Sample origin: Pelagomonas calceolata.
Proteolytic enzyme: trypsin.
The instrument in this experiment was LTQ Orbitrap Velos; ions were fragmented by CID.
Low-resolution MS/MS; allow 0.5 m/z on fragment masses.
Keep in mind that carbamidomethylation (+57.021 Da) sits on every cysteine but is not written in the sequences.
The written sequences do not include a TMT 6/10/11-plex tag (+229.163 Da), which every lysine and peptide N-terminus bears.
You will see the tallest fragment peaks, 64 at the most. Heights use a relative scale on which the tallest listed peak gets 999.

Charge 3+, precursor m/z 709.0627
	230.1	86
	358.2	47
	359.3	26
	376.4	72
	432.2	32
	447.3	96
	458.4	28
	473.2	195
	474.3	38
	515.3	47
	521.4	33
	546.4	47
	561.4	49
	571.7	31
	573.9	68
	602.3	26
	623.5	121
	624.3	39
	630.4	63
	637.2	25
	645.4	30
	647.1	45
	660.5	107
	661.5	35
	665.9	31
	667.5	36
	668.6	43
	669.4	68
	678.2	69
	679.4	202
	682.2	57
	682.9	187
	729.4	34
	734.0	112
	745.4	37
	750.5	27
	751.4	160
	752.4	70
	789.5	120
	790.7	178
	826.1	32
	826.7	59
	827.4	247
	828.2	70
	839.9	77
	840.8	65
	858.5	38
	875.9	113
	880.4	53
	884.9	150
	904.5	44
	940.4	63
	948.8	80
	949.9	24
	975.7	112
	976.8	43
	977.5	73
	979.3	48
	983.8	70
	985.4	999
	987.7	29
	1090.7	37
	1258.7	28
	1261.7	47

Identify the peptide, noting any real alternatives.
QDYDEVKENVAK, firm, 99%

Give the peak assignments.
447.3: y2
546.4: y3
660.5: y4
789.5: y5
573.9: y6^2
623.5: y7^2
745.4: y9^2
827.4: y10^2
884.9: y11^2
473.2: b2
751.4: b4
880.4: b5
790.7: b9^2
839.9: b10^2
474.3: b2 iso1
661.5: y4 iso1
752.4: b4 iso1

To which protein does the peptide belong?
Prefoldin subunit 6 (PECAL_6P04310, A0A8J2SZE8), residues 70 to 81.